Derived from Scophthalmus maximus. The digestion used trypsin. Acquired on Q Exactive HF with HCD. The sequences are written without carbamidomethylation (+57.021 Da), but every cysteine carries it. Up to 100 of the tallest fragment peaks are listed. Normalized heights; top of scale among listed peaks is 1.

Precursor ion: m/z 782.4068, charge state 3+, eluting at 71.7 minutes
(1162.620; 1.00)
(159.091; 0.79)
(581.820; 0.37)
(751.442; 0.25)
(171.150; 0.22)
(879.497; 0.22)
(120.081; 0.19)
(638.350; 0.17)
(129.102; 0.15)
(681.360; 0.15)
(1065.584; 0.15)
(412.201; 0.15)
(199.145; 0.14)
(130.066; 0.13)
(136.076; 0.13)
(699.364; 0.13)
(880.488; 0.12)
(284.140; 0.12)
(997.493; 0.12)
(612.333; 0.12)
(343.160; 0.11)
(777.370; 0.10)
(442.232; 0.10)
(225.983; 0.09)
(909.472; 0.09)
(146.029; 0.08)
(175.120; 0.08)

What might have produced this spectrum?
VVGGEVASPNSWPWQISLQYK (confident)

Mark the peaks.
m/z 129.102: y(1)-H2O
m/z 136.076: imm Y
m/z 159.091: imm W
m/z 171.150: a(2)
m/z 199.145: b(2)
m/z 284.140: internal-WP
m/z 343.160: internal-VGGE
m/z 412.201: internal-PWQ
m/z 442.232: b(5)
m/z 581.820: y(9)++
m/z 612.333: b(7)
m/z 638.350: y(5)
m/z 681.360: b(8)-H2O
m/z 699.364: b(8)
m/z 751.442: y(6)
m/z 879.497: y(7)
m/z 997.493: b(11)
m/z 1065.584: y(8)
m/z 1162.620: y(9)

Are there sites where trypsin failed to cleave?
No.

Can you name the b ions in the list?
b2, b5, b7, b8 and b11.

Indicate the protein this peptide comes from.
pancreatic elastase (LOC118309980, A0A8D3CD21), residues 34 to 54; the same sequence is also encoded elsewhere (other genes: 1).

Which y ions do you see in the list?
y5, y6, y7, y8 and y9.